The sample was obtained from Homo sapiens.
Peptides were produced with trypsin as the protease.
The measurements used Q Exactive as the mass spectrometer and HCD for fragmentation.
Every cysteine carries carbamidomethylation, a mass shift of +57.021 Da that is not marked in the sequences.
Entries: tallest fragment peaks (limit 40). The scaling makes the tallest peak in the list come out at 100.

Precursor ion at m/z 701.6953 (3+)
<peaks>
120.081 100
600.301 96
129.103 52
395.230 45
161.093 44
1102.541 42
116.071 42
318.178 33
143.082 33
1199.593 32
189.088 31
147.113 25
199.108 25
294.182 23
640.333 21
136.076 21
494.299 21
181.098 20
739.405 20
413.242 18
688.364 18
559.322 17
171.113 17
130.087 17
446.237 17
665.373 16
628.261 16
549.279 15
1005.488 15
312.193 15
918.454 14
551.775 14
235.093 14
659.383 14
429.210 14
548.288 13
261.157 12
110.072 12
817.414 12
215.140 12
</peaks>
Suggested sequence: unknown